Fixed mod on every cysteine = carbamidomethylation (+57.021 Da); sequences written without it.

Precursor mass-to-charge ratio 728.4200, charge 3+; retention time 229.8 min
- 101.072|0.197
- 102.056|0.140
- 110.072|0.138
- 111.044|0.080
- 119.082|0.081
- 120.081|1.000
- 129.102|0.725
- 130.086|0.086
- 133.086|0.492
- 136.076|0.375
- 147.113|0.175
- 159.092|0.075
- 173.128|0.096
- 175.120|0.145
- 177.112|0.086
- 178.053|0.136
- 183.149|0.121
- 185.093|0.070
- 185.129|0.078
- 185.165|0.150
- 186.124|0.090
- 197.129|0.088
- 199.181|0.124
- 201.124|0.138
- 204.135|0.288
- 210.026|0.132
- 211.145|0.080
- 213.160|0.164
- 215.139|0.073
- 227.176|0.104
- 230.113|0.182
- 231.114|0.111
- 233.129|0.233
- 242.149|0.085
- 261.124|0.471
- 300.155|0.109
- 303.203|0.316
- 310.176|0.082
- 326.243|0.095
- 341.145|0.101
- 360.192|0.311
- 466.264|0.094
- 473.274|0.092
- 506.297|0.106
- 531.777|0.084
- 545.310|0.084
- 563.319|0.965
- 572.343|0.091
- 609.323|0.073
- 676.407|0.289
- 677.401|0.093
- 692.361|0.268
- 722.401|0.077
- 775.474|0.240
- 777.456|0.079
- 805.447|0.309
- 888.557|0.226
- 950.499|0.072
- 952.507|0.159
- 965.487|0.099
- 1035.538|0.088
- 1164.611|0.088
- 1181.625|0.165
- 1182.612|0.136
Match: KTYIGEIFTQILVLPYVGK picked at isotope +1
Estimated probability: 0.55
Other contenders: KTYIGEIFTQ(deam)ILVLPYVGK (confidence 0.35)
The 1 Da shift has two readings: isotope or deamidation.
Precursor neutral mass: 2182.238 Da (M+1 peak)
Assignments, assuming the first:
120.081  immonium F
563.319  b(5)
129.102  y(1)-H2O
261.124  internal PY
136.076  immonium Y
303.203  y(3)
360.192  internal PYV
805.447  b(7)
676.407  y(6)
204.135  y(2)
692.361  b(6)
775.474  y(7)
233.129  internal PY-CO
888.557  y(8)
101.072  immonium Q
230.113  internal TQ
147.113  y(1)
1181.625  b(10)
213.160  internal LV
952.507  b(8)
185.165  internal LV-CO
102.056  immonium E
199.181  internal IL-CO
183.149  internal LP-CO
300.155  internal IGE
506.297  b(4)
227.176  internal IL
326.243  internal ILV
466.264  y(4)
473.274  internal VLPY
186.124  y(2)-H2O
130.086  y(1)-NH3
242.149  internal QI
545.310  b(5)-H2O
211.145  internal LP
777.456  a(7)

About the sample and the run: Sample: Homo sapiens. Recorded for this sample: material: peripheral blood mononuclear cells; treatment: inflammatory stimulation plus dexamethasone; extract: cytoplasmic proteins. Peptides were generated by digestion with trypsin. How were the ions fragmented? By HCD.